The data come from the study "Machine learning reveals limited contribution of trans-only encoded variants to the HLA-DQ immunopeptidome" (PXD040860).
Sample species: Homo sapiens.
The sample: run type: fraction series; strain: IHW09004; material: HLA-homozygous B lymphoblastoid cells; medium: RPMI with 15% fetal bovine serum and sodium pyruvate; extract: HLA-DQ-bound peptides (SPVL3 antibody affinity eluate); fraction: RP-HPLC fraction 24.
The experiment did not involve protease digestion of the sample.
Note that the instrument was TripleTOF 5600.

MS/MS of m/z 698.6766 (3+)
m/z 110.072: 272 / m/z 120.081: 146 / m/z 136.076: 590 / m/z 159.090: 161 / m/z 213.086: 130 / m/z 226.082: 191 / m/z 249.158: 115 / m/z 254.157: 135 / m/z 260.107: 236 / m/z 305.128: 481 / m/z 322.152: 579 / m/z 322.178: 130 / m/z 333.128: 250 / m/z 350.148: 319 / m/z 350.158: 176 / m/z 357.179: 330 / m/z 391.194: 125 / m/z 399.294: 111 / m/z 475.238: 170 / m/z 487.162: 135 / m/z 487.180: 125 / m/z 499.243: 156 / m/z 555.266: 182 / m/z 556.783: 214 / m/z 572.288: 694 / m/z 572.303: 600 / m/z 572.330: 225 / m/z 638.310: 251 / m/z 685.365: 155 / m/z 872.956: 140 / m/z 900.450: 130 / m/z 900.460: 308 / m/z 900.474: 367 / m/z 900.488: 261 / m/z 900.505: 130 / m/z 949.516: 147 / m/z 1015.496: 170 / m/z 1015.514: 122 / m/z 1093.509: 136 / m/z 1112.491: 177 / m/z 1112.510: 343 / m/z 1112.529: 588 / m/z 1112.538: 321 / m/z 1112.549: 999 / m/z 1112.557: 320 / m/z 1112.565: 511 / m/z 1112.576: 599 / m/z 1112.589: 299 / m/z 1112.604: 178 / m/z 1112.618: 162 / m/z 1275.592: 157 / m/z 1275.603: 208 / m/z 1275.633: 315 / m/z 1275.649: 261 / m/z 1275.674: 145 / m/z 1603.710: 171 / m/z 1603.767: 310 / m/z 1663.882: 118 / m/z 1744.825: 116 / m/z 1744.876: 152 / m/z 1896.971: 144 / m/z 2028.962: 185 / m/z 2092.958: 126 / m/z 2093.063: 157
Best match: WYLENIYPDSQIPRHY (almost certain)
Precursor mass error: +3.5 ppm
Matched intensity: 38%
Backbone bonds with an ion: 8 of 15
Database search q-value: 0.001
From protein: Polypeptide N-acetylgalactosaminyltransferase 1 (GALNT1, Q10472)
Location: 413-428
Order not shown by the fragments: W1-Y2, L3-I6, S10-Q11, R14-Y16
Fragment ions:
m/z 110.072: 272 = immonium H / m/z 120.081: 146 = ? / m/z 136.076: 590 = immonium Y / m/z 159.090: 161 = immonium W / m/z 213.086: 130 = ? / m/z 226.082: 191 = ? / m/z 249.158: 115 = ? / m/z 254.157: 135 = ? / m/z 260.107: 236 = ? / m/z 305.128: 481 = ? / m/z 322.152: 579 = a2 / m/z 322.178: 130 = ? / m/z 333.128: 250 = ? / m/z 350.148: 319 = b2 / m/z 350.158: 176 = ? / m/z 357.179: 330 = int(LEN) / m/z 391.194: 125 = int(NIY) / m/z 399.294: 111 = ? / m/z 475.238: 170 = y3 / m/z 487.162: 135 = ? / m/z 487.180: 125 = ? / m/z 499.243: 156 = y8-H2O^2 / m/z 555.266: 182 = y4-NH3 / m/z 556.783: 214 = y9^2 / m/z 572.288: 694 = y4 / m/z 572.303: 600 = ? / m/z 572.330: 225 = ? / m/z 638.310: 251 = y10^2 / m/z 685.365: 155 = y5 / m/z 872.956: 140 = y14^2 / m/z 900.450: 130 = ? / m/z 900.460: 308 = ? / m/z 900.474: 367 = y7 / m/z 900.488: 261 = ? / m/z 900.505: 130 = ? / m/z 949.516: 147 = ? / m/z 1015.496: 170 = y8 / m/z 1015.514: 122 = ? / m/z 1093.509: 136 = ? / m/z 1112.491: 177 = ? / m/z 1112.510: 343 = ? / m/z 1112.529: 588 = ? / m/z 1112.538: 321 = ? / m/z 1112.549: 999 = y9 / m/z 1112.557: 320 = ? / m/z 1112.565: 511 = ? / m/z 1112.576: 599 = ? / m/z 1112.589: 299 = ? / m/z 1112.604: 178 = ? / m/z 1112.618: 162 = ? / m/z 1275.592: 157 = ? / m/z 1275.603: 208 = y10 / m/z 1275.633: 315 = ? / m/z 1275.649: 261 = ? / m/z 1275.674: 145 = ? / m/z 1603.710: 171 = ? / m/z 1603.767: 310 = ? / m/z 1663.882: 118 = ? / m/z 1744.825: 116 = ? / m/z 1744.876: 152 = y14 / m/z 1896.971: 144 = ? / m/z 2028.962: 185 = ? / m/z 2092.958: 126 = ? / m/z 2093.063: 157 = ?